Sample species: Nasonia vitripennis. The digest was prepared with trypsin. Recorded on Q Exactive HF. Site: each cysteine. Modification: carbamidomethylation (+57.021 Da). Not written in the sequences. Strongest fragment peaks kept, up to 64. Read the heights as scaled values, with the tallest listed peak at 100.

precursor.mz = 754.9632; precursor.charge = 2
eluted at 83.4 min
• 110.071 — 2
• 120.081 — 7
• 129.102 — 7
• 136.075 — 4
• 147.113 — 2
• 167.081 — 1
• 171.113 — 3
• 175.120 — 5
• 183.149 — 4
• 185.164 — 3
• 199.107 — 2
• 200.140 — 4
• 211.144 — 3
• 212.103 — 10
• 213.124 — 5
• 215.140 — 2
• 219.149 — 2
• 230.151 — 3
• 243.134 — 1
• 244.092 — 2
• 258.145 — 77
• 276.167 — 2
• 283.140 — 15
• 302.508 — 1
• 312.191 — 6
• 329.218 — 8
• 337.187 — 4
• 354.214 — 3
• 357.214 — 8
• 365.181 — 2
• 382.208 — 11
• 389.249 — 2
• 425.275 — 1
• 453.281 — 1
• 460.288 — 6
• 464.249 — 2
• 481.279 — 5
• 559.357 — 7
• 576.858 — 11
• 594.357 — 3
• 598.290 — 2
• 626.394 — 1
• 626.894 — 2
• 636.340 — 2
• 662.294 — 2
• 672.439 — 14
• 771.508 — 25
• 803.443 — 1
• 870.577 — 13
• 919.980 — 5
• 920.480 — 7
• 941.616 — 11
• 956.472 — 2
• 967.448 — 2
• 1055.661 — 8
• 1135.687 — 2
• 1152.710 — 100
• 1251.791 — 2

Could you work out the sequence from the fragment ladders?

Neutral mass 1507.912 Da (precursor m/z 754.9632, 2+).

Series: y; read from: C-terminus; start: water plus a proton (19.018):
y1 175.120: +156.102 = R
y3 389.249: +214.129 = a gap that could be L/I + T
y4 460.288: +71.039 = A
y5 559.357: +99.069 = V
y6 672.439: +113.082 = L/I
y7 771.508: +99.069 = V
y8 870.577: +99.069 = V
y9 941.616: +71.039 = A
y10 1055.661: +114.045 = N
y11 1152.710: +97.049 = P
y12 1251.791: +99.081 = V
End of the y ladder to MH+: 257.13 = a gap that could be A + W, or E + K

b series (read from the N-terminus; start 1.007, a proton):
b ion 258.145: +257.138 = a gap that could be E + K, or R + T
b ion 357.214: +99.069 = V

The steps fix [gap 257.138]VPNAVVLVA[gap 214.129]R, where a mass stands for residues that they leave open. Mass does not tell L from I, so L stands for either.

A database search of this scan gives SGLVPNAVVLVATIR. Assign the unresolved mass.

SGL accounts for the 257.138 gap (calc. 257.138).
TI accounts for the 214.129 gap (calc. 214.132).
The peptide's calculated mass is 1507.909 Da.

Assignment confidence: very high
Marked peaks: y11 (1152.710) | b3 (258.145) | y7 (771.508) | internal PNA (283.140) | y6 (672.439) | y8 (870.577) | y11^2 (576.858) | internal VPNA (382.208) | y9 (941.616) | internal PN (212.103) | a4 (329.218) | y10 (1055.661) | b4 (357.214) | y5 (559.357) | y4 (460.288) | internal PNAVV (481.279) | y1 (175.120) | a3 (230.151) | internal PNAVVL (594.357) | internal GL (171.113) | y11-17 (1135.687) | internal TI (215.140) | y3 (389.249) | y12 (1251.791) | y12^2 (626.394)